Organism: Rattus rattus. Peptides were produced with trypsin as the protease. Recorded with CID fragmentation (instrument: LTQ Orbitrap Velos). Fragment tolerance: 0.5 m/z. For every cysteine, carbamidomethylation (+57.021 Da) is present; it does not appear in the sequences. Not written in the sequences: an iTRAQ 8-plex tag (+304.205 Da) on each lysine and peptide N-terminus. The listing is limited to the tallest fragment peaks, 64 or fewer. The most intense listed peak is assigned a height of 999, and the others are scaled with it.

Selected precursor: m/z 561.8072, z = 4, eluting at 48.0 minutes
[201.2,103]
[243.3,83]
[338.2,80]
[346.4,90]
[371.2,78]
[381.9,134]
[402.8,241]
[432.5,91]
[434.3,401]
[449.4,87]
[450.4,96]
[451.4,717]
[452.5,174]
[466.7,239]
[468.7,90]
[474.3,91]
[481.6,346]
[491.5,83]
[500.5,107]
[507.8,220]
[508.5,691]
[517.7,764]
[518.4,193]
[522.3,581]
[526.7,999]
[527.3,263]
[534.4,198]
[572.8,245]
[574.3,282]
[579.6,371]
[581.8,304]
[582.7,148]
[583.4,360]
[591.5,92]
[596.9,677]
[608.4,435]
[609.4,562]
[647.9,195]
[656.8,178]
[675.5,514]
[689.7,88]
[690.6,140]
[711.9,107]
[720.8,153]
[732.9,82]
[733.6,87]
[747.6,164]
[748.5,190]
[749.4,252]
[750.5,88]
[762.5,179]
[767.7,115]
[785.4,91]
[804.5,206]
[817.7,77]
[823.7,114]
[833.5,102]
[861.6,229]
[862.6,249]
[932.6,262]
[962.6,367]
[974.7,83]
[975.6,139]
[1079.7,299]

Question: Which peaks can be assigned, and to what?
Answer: 526.7 [y7^2], 451.4 [y1], 508.5 [y2], 596.9 [b7^2], 675.5 [b3], 434.3 [b1], 579.6 [y3], 583.4 [y8^2], 1079.7 [b6], 932.6 [b5], 804.5 [b4], 534.4 [a2], 656.8 [y9^2], 452.5 [y1 M+1], 785.4 [y11^2]

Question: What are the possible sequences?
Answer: {"EQIEQFIPQM(+15.99)TAGK": "secure"}

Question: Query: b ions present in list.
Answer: b1, b3, b4, b5, b6 and b7.

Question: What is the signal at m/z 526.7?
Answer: The annotation at m/z 526.7 is y7^2, which stands for the last 7 residues (PQMTAGK), charge 2+.

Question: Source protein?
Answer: Long-chain specific acyl-CoA dehydrogenase, mitochondrial (Acadl, P15650, Rattus norvegicus), residues 152 to 165.

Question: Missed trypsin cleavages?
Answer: Missed cleavages: none.